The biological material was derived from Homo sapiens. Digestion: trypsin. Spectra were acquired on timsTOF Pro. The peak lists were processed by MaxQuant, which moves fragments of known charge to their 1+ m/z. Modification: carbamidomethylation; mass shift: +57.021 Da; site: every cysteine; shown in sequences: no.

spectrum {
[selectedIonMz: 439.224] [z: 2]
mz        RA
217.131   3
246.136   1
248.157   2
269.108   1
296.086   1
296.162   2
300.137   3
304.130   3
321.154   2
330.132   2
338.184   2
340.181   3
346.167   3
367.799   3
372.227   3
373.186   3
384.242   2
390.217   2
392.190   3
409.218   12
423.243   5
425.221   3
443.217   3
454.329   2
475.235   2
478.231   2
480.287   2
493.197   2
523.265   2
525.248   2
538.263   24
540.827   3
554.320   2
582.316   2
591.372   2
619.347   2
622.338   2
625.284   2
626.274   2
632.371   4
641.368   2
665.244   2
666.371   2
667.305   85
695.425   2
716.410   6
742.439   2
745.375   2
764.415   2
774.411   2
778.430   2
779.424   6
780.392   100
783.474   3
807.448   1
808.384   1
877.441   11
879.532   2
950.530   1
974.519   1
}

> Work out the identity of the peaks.
- y(2), 338.184
- y(3), 409.218
- y(4), 538.263
- y(5), 667.305
- y(6), 780.392
- y(2)-NH3, 321.154
- y(3)-NH3, 392.190
- prec, 877.441
- EEA internal, 330.132
- LEEA internal, 443.217
- EEAY internal, 493.197

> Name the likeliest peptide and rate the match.
PLEEAYR
How sure: 99%

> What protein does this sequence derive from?
EH domain-containing protein 4 (EHD4, Q9H223), residues 38 to 44.

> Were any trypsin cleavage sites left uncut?
No, none.

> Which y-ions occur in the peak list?
y2, y3, y4, y5 and y6.

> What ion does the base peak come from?
The peak at m/z 780.392 comes from y(6), that is, the last 6 residues (LEEAYR), charge 1+.